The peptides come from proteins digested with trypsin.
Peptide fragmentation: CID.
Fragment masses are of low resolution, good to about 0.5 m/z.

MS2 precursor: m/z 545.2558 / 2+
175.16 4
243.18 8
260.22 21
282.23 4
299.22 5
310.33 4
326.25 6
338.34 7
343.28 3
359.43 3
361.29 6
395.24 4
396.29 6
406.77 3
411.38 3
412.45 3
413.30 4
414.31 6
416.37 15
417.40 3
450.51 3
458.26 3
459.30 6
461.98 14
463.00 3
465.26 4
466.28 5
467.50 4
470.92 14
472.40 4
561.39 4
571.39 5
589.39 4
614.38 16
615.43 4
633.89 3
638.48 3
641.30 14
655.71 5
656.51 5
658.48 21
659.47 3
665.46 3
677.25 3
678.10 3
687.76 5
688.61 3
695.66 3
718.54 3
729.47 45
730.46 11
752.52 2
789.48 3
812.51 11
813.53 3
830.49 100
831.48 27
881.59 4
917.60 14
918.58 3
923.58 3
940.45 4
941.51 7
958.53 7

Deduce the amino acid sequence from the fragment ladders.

The uncharged mass of the precursor at m/z 545.2558 (2+) is 1088.497 Da.

y ions read from the C-terminal end; the starting point is water plus a proton (19.018):
y1 175.16: +156.14 = R
y2 338.34: +163.18 = Y
y4 614.38: +276.04 = a gap that may be E + F, or E + M(+15.99), or L/I + Y (this step gives no order)
y5 729.47: +115.09 = D
y6 830.49: +101.02 = T
y7 958.53: +128.04 = K/Q
Last y -> MH+ (whole peptide): 130.97 = M

Take a proton (1.007) as the start and read the b series from the N-terminus:
b2 260.22: +259.21 = a gap that may be C(+57.02) + V, or K/Q + M (this step gives no order)
b3 361.29: +101.07 = T
b5 589.39: +228.10 = a gap that may be D + L/I, or E + V, or M + P, or N + N (this step gives no order)
b6 752.52: +163.13 = Y
Taking water and the last b ion from MH+ leaves 318.97 = a gap that may be R + Y (this step gives no order)

Between the cleavages of b 589.39 and y 614.38, by the precursor mass: 113.26 = L/I

Matched peptide: MQTDIYYR. Calculated mass: 1088.496 Da. The masses do not tell L from I or K from Q, so that choice is not read from the ladders.

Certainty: 99%
Identified fragments:
- 175.16: y1
- 243.18: b2-17
- 260.22: b2
- 338.34: y2
- 343.28: b3-18
- 361.29: b3
- 458.26: b4-18
- 459.30: b4-17
- 470.92: y7-18^2+
- 561.39: a5
- 571.39: b5-18
- 589.39: b5
- 614.38: y4
- 615.43: y4 isotope
- 729.47: y5
- 730.46: y5 isotope
- 752.52: b6
- 812.51: y6-18
- 830.49: y6
- 831.48: y6 isotope
- 941.51: y7-17
- 958.53: y7